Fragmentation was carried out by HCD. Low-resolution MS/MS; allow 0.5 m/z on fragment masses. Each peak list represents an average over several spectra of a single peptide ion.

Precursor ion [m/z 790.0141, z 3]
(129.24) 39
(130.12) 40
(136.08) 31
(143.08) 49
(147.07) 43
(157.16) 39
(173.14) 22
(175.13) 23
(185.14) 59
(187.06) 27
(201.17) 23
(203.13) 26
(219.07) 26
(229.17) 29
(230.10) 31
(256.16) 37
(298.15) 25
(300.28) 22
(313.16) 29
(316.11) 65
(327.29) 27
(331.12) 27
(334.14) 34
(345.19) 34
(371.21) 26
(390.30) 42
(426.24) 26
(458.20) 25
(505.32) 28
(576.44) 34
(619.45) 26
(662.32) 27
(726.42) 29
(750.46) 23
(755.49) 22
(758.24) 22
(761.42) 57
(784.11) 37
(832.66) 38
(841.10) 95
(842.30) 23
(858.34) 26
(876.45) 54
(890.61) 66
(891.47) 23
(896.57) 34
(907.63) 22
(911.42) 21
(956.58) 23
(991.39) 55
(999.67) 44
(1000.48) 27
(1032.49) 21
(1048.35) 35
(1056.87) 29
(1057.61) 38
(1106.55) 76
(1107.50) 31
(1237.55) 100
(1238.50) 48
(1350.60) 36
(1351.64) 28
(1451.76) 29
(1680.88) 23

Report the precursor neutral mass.
With 1.00728 as the proton mass, (m/z − 1.00728) × 3 = 2367.020 Da.

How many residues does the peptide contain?
It contains 22 residues.

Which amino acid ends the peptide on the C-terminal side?
Lysine, symbol K.

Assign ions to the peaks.
m/z 129.24: y1-18
m/z 130.12: y1-17
m/z 143.08: b2
m/z 147.07: y1
m/z 256.16: b3
m/z 371.21: b4
m/z 390.30: y3
m/z 458.20: b5
m/z 505.32: y4
m/z 576.44: y5
m/z 619.45: y11^2+
m/z 726.42: y13^2+
m/z 761.42: y7
m/z 841.10: y15^2+
m/z 858.34: y8-18
m/z 876.45: y8
m/z 890.61: y16^2+
m/z 991.39: y9
m/z 999.67: y18^2+
m/z 1056.87: y19^2+
m/z 1106.55: y10
m/z 1107.50: y10 M+1
m/z 1237.55: y11
m/z 1238.50: y11 M+1
m/z 1350.60: y12
m/z 1351.64: y12 M+1
m/z 1451.76: y13
m/z 1680.88: y15

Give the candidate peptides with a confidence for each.
AAIDSMVNDTLMDDDGKADNEK (confidence 0.99)

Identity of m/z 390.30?
m/z 390.30 is identified as y3, representing the last 3 residues (NEK), charge 1+.

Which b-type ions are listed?
b2, b3, b4 and b5.